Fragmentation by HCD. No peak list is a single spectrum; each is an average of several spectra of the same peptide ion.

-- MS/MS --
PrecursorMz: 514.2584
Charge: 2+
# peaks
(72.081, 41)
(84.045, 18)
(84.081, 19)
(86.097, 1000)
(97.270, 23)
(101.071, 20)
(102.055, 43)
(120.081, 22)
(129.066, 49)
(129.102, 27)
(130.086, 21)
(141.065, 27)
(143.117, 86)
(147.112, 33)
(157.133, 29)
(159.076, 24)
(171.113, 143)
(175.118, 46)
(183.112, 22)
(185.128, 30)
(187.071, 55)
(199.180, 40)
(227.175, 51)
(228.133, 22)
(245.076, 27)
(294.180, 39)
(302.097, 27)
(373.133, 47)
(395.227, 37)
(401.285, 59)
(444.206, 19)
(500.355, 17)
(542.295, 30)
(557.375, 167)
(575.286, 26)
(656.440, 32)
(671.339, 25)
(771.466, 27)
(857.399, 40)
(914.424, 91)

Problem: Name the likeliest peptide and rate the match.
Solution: LGGD[+14.0157]EFTFK
Confidence: 0.95
Other possibilities: LGGDE[+14.0157]FTFK (prob. 0.05)

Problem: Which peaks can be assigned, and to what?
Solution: {"imm(L/I)": 86.10, "b2": 171.11, "y8": 914.42, "a2": 143.12, "internal-GD[+14.0157]": 187.07, "internal-GGD[+14.0157]E": 373.13, "imm(E)": 102.06, "y7": 857.40, "y2": 294.18, "y3": 395.23, "y1": 147.11, "y4": 542.30, "y1-18": 129.10, "y5": 671.34, "internal-GD[+14.0157]-28": 159.08, "b3": 228.13, "imm(F)": 120.08, "y1-17": 130.09, "imm(K-17)": 84.08, "imm(E-18)": 84.05}

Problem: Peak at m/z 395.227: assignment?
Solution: m/z 395.227 is identified as y3, representing the last 3 residues (TFK), charge 1+.